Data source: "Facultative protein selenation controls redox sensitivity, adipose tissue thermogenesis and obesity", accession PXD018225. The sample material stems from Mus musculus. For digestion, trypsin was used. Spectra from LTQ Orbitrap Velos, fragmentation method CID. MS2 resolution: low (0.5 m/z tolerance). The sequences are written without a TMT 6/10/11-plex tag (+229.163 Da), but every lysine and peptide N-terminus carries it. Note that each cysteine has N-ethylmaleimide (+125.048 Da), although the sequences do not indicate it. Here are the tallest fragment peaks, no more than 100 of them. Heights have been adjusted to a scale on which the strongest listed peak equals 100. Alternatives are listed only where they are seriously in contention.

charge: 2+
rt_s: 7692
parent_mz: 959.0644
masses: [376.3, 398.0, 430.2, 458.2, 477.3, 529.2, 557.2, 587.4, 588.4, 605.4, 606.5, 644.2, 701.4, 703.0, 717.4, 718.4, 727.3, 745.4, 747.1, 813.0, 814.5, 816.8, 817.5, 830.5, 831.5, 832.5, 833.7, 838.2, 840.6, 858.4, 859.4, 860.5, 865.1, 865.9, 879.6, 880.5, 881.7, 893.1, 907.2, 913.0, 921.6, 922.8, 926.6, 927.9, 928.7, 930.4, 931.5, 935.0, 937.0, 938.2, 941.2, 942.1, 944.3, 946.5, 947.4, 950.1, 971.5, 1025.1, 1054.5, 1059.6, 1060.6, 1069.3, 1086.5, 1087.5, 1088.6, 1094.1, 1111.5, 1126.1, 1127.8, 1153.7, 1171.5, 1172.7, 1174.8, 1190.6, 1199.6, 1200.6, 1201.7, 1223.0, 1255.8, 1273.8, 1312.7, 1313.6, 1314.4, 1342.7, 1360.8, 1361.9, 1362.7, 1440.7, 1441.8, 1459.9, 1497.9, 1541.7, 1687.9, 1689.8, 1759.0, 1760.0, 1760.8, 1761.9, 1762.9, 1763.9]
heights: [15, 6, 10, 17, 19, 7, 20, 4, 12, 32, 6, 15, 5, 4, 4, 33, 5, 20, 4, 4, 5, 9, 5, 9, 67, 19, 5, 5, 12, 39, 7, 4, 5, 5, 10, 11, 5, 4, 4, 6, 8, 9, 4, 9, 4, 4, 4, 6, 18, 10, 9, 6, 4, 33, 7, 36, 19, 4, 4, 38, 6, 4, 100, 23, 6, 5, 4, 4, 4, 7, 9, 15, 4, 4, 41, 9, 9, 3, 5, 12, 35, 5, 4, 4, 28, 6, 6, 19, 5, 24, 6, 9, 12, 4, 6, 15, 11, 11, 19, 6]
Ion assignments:
- y1, 376.3
- y2, 477.3
- y3, 605.4
- y4, 718.4
- y5, 831.5
- y6, 946.5
- y7, 1059.6
- y8, 1172.7
- y9, 1273.8
- y10, 1360.8
- y11, 1459.9
- b1, 458.2
- b2, 557.2
- b3, 644.2
- b4, 745.4
- b5, 858.4
- b6, 971.5
- b7, 1086.5
- b8, 1199.6
- b9, 1312.7
- b10, 1440.7
- b11, 1541.7
- y3-NH3, 588.4
- y4-NH3, 701.4
- y5-NH3, 814.5
- y9-H2O, 1255.8
- y10-H2O, 1342.7
- b4-H2O, 727.3
- a1, 430.2
- a2, 529.2
- a4, 717.4
- a5, 830.5
- parent-H2O²⁺, 950.1
- y3 M+1, 606.5
- y5 M+1, 832.5
- b5 M+1, 859.4
- y6 M+1, 947.4
- y7 M+1, 1060.6
- b7 M+1, 1087.5
- b8 M+1, 1200.6
- b9 M+1, 1313.6
- y10 M+1, 1361.9
Peptide candidates: {"CVSTLLDLIQTK": 0.99}
Theoretical neutral mass: 1916.1058 Da; Neutral mass: 1916.114 Da